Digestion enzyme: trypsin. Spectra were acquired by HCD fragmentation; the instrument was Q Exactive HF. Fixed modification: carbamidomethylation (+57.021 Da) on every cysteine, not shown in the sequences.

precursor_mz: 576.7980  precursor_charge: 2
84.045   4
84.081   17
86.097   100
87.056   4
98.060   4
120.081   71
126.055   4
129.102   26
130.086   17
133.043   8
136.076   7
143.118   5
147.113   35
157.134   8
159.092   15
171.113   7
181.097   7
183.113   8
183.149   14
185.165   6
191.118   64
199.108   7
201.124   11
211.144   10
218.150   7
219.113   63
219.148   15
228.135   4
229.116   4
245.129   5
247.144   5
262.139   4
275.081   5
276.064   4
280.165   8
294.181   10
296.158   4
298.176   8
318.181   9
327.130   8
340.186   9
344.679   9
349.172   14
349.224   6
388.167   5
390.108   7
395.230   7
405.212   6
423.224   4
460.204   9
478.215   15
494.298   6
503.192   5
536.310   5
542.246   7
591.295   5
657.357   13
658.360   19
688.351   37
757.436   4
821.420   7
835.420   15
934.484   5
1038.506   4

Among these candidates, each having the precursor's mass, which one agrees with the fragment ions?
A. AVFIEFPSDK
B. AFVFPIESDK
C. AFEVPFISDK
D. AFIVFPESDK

B, which is AFVFPIESDK.

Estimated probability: 99%
Fragment assignments: 147.113 (y1), 262.139 (y2), 349.172 (y3), 478.215 (y4), 591.295 (y5), 688.351 (y6), 344.679 (y6++), 835.420 (y7), 934.484 (y8), 219.113 (b2), 318.181 (b3), 129.102 (y1-H2O), 130.086 (y1-NH3), 460.204 (y4-H2O), 191.118 (a2), 183.149 (PI-CO internal), 211.144 (PI internal), 219.148 (FV-CO internal), 245.129 (FP internal), 247.144 (FV internal), 340.186 (PIE internal), 542.246 (PIESD internal), 84.045 (immonium E-H2O), 84.081 (immonium K-NH3), 86.097 (immonium L/I), 120.081 (immonium F)